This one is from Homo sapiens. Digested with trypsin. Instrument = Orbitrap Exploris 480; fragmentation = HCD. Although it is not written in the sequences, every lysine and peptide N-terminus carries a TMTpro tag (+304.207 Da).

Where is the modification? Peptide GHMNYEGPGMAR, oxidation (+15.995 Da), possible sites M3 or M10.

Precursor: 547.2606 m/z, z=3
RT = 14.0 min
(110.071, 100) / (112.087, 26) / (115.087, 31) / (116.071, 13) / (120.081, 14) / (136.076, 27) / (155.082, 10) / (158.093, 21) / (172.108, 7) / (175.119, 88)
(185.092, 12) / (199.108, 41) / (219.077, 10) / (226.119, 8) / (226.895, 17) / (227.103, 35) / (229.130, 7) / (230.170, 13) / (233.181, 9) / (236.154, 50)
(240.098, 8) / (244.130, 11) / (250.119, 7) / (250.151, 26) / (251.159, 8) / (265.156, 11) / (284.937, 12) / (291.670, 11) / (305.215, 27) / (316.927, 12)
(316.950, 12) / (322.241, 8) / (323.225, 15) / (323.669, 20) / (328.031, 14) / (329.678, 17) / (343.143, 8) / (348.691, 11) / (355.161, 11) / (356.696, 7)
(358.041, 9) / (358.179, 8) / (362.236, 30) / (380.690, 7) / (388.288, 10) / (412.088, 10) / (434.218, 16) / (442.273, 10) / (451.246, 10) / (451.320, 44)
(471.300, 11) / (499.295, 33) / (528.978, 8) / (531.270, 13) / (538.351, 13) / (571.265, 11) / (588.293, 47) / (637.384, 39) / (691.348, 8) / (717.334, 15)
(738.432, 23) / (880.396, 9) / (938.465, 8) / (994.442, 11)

M3 bears the modification, and the peptide is GHM[Oxidation]NYEGPGMAR. Take b3^2 at 323.669, y4 at 434.218 and y6 at 588.293: this evidence fits M3 and not M10.

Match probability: 99%
What each peak is:
ion	m/z
y1	175.12
y4	434.22
y5	531.27
y6	588.29
y7	717.33
y8	880.40
y9	994.44
b1	362.24
b2	499.30
b2^2	250.15
b3^2	323.67
b4^2	380.69
y1-NH3	158.09
y2-NH3	229.13
y6-NH3	571.27
a2	471.30
internal-GP	155.08
internal-GPGM	343.14
immonium H	110.07
immonium R-NH3	112.09
immonium Y	136.08
intact tag	305.22